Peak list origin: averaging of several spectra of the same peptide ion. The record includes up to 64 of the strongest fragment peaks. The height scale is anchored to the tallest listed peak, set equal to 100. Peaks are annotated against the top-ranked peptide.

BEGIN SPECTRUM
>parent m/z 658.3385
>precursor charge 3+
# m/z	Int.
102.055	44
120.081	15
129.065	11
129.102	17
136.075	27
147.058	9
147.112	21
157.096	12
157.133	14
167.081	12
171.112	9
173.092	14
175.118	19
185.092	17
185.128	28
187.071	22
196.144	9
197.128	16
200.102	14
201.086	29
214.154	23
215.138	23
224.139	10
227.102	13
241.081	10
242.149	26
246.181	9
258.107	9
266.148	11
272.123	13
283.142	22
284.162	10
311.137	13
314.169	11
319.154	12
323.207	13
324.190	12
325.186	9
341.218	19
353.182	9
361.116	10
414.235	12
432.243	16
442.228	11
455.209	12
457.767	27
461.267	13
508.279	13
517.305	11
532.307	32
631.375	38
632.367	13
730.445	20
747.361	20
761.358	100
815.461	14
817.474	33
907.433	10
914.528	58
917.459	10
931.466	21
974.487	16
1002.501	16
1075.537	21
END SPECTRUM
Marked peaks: 147.112 (y1), 246.181 (y2), 461.267 (y4), 532.307 (y5), 631.375 (y6), 730.445 (y7), 817.474 (y8), 914.528 (y9), 457.767 (y9++), 242.149 (b2), 341.218 (b3), 129.102 (y1-H2O), 224.139 (b2-H2O), 323.207 (b3-H2O), 324.190 (b3-NH3), 214.154 (a2), 266.148 (int. PSV-H2O), 284.162 (int. PSV), 102.055 (imm(E))
Sequence: QIVLNC[Carbamidomethyl]GE[Oxidation]EPSVVANTVK 99%
Formula: C83H141N23O30S
Monoisotopic mass: 1971.9935 Da
Protein: Chaperonin GroEL (groEL, P0A6F5)
Taxon: Escherichia coli
Residues the ladder does not order: Q1-I2, L4-E9, N15-T16

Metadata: Origin (species): Escherichia coli. Fragmentation by HCD.